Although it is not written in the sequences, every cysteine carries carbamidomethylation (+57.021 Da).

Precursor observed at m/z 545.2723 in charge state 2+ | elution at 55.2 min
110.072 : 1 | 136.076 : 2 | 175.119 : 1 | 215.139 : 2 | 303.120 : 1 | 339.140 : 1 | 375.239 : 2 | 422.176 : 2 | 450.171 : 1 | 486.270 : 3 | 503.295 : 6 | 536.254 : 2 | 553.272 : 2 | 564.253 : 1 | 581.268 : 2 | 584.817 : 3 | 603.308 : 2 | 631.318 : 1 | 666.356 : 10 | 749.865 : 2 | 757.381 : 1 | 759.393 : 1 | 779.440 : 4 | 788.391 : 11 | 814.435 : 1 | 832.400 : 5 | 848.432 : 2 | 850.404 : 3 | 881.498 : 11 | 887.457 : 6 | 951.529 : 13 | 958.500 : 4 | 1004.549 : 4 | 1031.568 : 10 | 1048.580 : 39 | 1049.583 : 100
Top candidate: MAVGQLDEAR
Est. probability: 0.90
Lower-ranked matches: none in contention
Theoretical neutral mass: 1088.5284 Da | Matched intensity: 9% | Residues the ladder does not order: G4-Q5, L6-A9
Peak annotations: {"175.119": "y1+ +R", "603.308": "y5+", "788.391": "y7+ +GQ", "887.457": "y8+ +V", "958.500": "y9+ +A"}

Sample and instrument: Organisms in this study: Homo sapiens and Toxoplasma gondii RH. Recorded for this sample: strain: RH AP2XII-1 mAID / AP2XI-2 mAID; material: infected human foreskin fibroblast cells; genotype: AP2XII-1 and AP2XI-2 conditional double knockdown (auxin-inducible degron); treatment: indole-3-acetic acid (AP2 depletion); time: 48 h; medium: DMEM with 10% fetal bovine serum. The sample was digested using trypsin. Which instrument? Q Exactive HF.